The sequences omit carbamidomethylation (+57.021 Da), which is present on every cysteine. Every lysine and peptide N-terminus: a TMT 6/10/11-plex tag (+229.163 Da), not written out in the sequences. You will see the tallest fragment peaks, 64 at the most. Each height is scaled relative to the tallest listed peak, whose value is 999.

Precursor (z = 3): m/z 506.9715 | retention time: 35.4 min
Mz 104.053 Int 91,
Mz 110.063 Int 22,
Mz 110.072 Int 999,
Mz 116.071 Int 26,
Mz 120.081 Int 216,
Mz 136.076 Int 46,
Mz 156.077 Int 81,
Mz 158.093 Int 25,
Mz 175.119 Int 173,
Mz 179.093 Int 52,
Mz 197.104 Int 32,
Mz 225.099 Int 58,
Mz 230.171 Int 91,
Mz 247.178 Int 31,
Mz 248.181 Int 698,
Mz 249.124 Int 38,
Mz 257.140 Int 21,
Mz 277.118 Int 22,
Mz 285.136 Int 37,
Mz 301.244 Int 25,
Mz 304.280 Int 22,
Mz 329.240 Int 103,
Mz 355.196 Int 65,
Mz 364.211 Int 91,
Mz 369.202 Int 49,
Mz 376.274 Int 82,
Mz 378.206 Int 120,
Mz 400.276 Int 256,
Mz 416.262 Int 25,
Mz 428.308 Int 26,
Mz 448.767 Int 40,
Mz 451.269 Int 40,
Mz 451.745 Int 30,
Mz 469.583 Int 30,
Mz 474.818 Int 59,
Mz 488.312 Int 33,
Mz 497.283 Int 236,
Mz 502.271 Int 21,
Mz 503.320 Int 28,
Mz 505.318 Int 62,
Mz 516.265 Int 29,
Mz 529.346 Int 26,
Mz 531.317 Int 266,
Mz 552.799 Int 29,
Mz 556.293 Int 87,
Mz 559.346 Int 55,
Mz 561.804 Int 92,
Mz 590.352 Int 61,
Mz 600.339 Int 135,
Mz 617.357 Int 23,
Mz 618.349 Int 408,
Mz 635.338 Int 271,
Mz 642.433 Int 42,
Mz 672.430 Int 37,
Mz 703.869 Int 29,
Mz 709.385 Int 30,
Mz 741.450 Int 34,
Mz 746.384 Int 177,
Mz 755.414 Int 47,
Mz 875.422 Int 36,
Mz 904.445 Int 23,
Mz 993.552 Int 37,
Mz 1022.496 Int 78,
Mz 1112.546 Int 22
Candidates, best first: {"LHDNPALLAAVR": 0.90}
Monoisotopic mass: 1517.8881 Da; Organism: Rattus norvegicus
Assignments: 110.072 [imm. H], 158.093 [y1-NH3], 175.119 [y1], 230.171 [intact tag], 355.196 [b4^2+], 416.262 [y4], 529.346 [y5], 642.433 [y6], 709.385 [b4]

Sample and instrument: Sample organism: Rattus norvegicus. Conditions of this sample: material: adenohypophysis; multiplexed conditions: negative control and GnRH (gonadorelin) treated. Protein digestion was performed with trypsin. Spectra from Q Exactive HF, fragmentation method HCD.